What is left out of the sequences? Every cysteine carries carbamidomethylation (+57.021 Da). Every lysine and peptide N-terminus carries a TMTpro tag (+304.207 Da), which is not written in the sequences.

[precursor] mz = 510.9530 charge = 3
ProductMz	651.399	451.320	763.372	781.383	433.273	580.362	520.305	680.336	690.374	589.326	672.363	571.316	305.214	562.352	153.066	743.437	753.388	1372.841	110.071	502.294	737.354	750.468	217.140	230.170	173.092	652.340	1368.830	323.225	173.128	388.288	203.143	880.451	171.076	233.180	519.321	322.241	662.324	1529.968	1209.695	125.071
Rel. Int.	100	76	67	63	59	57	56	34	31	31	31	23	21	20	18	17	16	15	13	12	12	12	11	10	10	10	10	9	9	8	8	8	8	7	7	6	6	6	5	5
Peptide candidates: {"QSCTVAEK": "99%"}
Chemical formula: C52[13C]14H113N13[15N]4O21S
Theoretical neutral mass: 1529.8369 Da
Backbone bonds with an ion: 7 of 7
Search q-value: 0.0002
Protein match: Importin 4 (Predicted), isoform CRA_b (Ipo4, A6KH24)
Residues: 868-875
Protein's organism: Rattus norvegicus
Precursor neutral mass: 1529.837 Da
Residues the ladder does not order: none
Fragment assignments: {"451.32": "y1", "580.36": "y2", "651.40": "y3", "750.47": "y4", "433.27": "b1", "520.31": "b2", "680.34": "b3", "781.38": "b4", "880.45": "b5", "562.35": "y2-H2O", "502.29": "b2-H2O", "662.32": "b3-H2O", "763.37": "b4-H2O", "652.34": "a3", "753.39": "a4", "305.21": "whole tag"}

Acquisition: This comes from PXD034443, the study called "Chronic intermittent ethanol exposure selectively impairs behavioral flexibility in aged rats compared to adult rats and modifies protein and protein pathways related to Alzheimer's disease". The sample derives from Rattus norvegicus. Experimental condition: material: hippocampus; time: aged (70 weeks old at start); tmt mix: ethanol gavage and water gavage rats; fraction: 23. Cleavage enzyme: trypsin. The instrument used was Q Exactive HF.